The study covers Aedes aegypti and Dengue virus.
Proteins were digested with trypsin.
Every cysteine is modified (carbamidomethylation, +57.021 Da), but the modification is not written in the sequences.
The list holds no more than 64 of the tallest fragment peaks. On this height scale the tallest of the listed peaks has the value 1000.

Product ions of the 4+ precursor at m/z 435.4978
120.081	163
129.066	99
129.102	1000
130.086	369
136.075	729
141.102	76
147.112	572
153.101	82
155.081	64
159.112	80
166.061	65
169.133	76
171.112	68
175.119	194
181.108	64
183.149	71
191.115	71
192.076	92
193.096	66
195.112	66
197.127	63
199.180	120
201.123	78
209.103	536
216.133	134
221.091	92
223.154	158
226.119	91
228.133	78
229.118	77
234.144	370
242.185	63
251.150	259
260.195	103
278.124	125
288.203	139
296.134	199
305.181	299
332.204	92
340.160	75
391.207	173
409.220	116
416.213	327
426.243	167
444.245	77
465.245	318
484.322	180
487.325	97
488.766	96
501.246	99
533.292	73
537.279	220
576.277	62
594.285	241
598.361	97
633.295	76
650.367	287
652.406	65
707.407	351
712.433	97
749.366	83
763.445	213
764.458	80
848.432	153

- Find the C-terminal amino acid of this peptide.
  Lysine [K].

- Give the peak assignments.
  y1 +K (147.112), y2 +S (234.144), y3 +A (305.181), y5 +VE (533.292), y7 +ES (749.366), y8 +V (848.432), y9²⁺ +K (488.766), b2 +AH (209.103), b3 +S (296.134), b4 +I (409.220), b5 +Q (537.279), b6 +I (650.367), b7 +I (763.445), y1-H2O (129.102), y1-NH3 (130.086), y2-H2O (216.133), y4-H2O (416.213), b3-H2O (278.124), b4-H2O (391.207), a2 (181.108), SI internal (201.123), VE internal (229.118), IK internal (242.185), KVES internal (444.245)

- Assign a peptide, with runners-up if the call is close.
  1) AHSIQIIKVESVEASK (prob. 0.99)

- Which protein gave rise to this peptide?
  60S ribosomal protein L18a (AaeL_AAEL006785, A0A1S4FEM4, Aedes aegypti), residues 121 to 136.